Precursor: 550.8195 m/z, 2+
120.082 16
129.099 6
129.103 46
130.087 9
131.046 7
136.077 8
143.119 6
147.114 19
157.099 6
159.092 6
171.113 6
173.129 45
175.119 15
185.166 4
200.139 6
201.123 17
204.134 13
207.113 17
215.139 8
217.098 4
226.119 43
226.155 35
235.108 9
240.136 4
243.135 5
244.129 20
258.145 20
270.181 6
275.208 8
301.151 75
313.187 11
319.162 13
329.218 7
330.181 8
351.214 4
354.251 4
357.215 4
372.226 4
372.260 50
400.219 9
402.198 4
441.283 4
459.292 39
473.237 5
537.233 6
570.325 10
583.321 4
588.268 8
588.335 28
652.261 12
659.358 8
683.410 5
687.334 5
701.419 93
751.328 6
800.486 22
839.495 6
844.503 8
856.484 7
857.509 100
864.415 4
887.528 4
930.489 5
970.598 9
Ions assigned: y1-18 129.103, y1-17 130.087, b1 131.046, internal LG-28 143.119, y1 147.114, internal GV 157.099, internal LG 171.113, internal LE-28 215.139, b2-18 226.119, internal PK 226.155, internal LE 243.135, b2 244.129, internal LGV 270.181, y2 275.208, b3 301.151, internal SPK 313.187, y6^2 351.214, y3-18 354.251, a4 372.226, y3 372.260, b4 400.219, y4-18 441.283, y4 459.292, y5-18 570.325, y5 588.335, y6-18 683.410, y6 701.419, y7 800.486, y8-18 839.495, y8 857.509, y9 970.598
Best match: (carb)-SLGVLESPKK
Assignment confidence: 0.99
Other contenders: n/a
Formula: C48H85N13O16 | Neutral mass: 1099.624 Da | Order not shown by the fragments: none

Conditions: The analysed material came from Homo sapiens. Fragmentation used: HCD.